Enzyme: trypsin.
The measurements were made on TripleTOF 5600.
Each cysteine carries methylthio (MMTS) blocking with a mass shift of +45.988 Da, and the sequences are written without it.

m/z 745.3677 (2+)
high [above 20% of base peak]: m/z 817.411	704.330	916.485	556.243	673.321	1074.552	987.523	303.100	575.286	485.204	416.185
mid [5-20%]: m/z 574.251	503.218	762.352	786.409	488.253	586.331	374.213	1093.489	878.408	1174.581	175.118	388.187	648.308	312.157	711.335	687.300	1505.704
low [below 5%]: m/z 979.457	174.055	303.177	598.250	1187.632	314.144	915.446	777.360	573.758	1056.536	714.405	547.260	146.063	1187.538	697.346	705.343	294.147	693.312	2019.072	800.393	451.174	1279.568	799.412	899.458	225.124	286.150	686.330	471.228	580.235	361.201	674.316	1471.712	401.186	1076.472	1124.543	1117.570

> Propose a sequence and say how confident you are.
- (+42.01)-MELSAVLESNAQR [99%]

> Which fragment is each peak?
- y1, 175.12
- y2, 303.18
- y3, 374.21
- y4, 488.25
- y5, 575.29
- y6, 704.33
- y7, 817.41
- y8, 916.49
- y9, 987.52
- y10, 1074.55
- y11, 1187.63
- b1, 174.06
- b2, 303.10
- b3, 416.19
- b4, 503.22
- b5, 574.25
- b6, 673.32
- b7, 786.41
- b8, 915.45
- y2-NH3, 286.15
- y4-NH3, 471.23
- y6-H2O, 686.33
- y6-NH3, 687.30
- y7-H2O, 799.41
- y7-NH3, 800.39
- y8-NH3, 899.46
- y10-H2O, 1056.54
- b4-H2O, 485.20
- b5-H2O, 556.24
- a1, 146.06
- a3, 388.19
- internal NAQ, 314.14
- b6 isotope, 674.32
- y6 isotope, 705.34

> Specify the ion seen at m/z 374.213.
mz=374.213; ion=y3; description=the last 3 residues (AQR), charge 1+